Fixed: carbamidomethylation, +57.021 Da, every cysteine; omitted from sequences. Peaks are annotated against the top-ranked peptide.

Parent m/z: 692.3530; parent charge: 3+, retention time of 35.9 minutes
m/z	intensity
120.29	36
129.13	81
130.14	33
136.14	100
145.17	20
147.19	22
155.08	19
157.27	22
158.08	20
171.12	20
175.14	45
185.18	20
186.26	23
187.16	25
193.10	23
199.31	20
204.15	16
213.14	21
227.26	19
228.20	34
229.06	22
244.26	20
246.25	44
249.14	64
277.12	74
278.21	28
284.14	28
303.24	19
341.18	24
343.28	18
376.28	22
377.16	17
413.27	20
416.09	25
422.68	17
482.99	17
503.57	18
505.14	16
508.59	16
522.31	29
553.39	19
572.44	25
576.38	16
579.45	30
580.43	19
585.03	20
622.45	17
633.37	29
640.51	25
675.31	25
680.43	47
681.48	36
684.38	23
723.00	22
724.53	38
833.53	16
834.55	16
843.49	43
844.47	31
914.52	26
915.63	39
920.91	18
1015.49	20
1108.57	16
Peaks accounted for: {"147.19": "y1", "303.24": "y2", "579.45": "y4", "680.43": "y5", "843.49": "y6", "914.52": "y7", "1015.49": "y8", "277.12": "b2", "376.28": "b3", "633.37": "b5", "129.13": "y1-H2O", "572.44": "b11-H2O^2+", "249.14": "a2", "120.29": "Imm-F", "136.14": "Imm-Y"}
Candidate sequences:
1. FEVKEPGEGSTAYTYIRK (99%)
Monoisotopic mass: 2074.0371 Da
Mass error: +0.0 ppm
Explained intensity: 36%
Bonds covered: 10 of 17
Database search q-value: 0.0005
Precursor neutral mass: 2074.037 Da
Order not shown by the fragments: F1-E2, K4-E5, P6-S10, Y15-I16

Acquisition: Source organism: Flavobacterium sp. 316. Sample details: strain: DSM2064 (UW101); treatment: phosphate replete; dose: 1.4 mM KH2PO4; medium: Minimal A medium with glucose. Digestion enzyme: trypsin. Measured on Orbitrap Fusion ETD. The fragment scans are low resolution (about ±0.5 m/z).